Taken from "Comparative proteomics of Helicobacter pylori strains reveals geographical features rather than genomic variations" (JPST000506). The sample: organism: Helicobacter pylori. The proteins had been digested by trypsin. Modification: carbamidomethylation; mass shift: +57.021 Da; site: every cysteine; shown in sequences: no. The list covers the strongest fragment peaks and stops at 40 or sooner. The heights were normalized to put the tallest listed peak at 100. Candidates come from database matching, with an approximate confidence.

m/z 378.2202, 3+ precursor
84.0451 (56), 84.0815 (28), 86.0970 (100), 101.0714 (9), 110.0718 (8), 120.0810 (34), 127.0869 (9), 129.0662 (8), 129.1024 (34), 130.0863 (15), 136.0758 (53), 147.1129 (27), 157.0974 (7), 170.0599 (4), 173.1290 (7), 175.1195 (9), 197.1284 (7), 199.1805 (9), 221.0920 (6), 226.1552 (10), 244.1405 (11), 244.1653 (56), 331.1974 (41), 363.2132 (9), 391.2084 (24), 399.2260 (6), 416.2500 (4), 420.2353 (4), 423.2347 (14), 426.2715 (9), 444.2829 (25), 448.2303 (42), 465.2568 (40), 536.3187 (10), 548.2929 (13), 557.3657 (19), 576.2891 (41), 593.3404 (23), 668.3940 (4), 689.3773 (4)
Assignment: RSFGQLLSPK (confidence 99%)
Elemental formula: C51H85N15O14; Calculated mass: 1131.6400 Da; Precursor error: -1.1 ppm; Intensity explained: 74%; Backbone bonds with an ion: 8 of 9; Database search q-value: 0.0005; Precursor neutral mass: 1131.639 Da
Assignments:
84.0451 56 immonium Q-NH3
84.0815 28 immonium K-NH3
86.0970 100 immonium L/I
101.0714 9 immonium Q
110.0718 8 none
120.0810 34 immonium F
127.0869 9 none
129.0662 8 none
129.1024 34 y1-H2O
130.0863 15 y1-NH3
136.0758 53 none
147.1129 27 y1
157.0974 7 y3-H2O²⁺
170.0599 4 none
173.1290 7 none
175.1195 9 none
197.1284 7 none
199.1805 9 none
221.0920 6 none
226.1552 10 y2-H2O
244.1405 11 b2
244.1653 56 y2
331.1974 41 y3
363.2132 9 a3
391.2084 24 b3
399.2260 6 none
416.2500 4 none
420.2353 4 a4
423.2347 14 none
426.2715 9 y4-H2O
444.2829 25 y4
448.2303 42 b4
465.2568 40 none
536.3187 10 none
548.2929 13 a5
557.3657 19 y5
576.2891 41 b5
593.3404 23 none
668.3940 4 y6-NH3
689.3773 4 b6